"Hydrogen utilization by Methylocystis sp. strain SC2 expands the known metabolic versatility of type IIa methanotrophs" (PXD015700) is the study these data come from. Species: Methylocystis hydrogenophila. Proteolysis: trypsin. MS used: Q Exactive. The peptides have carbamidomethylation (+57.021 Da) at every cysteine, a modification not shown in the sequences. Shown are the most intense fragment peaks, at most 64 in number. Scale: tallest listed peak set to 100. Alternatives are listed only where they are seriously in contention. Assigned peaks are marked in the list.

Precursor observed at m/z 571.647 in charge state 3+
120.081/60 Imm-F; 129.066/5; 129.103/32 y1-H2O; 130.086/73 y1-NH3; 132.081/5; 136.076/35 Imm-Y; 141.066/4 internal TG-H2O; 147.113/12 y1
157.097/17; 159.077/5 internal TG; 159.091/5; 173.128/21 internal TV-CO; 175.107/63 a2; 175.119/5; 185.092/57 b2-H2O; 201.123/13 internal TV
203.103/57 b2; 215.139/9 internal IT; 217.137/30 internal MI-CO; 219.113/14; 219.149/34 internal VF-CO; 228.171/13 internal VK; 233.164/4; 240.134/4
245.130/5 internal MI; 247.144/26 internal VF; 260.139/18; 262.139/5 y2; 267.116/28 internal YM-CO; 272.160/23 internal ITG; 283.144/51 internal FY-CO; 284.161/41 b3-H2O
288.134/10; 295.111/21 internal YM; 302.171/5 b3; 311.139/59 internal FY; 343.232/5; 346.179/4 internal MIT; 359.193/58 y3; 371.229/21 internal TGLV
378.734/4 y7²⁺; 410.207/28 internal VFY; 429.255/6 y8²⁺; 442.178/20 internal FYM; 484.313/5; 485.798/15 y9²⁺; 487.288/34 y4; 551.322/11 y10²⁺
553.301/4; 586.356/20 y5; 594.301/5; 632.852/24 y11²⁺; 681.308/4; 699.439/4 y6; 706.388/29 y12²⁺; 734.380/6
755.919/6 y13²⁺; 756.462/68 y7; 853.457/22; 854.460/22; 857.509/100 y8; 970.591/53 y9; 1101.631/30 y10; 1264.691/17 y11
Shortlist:
* TTVFYMITGLVKPDK - confident
Molecular formula: C80H129N17O22S
Share of listed intensity explained: 89%
Cleavages seen: 13 of 14
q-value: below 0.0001
Protein: Lipopolysaccharide export system ATP-binding protein LptB (lptB, A0A3G8M760)
Protein positions: 133-147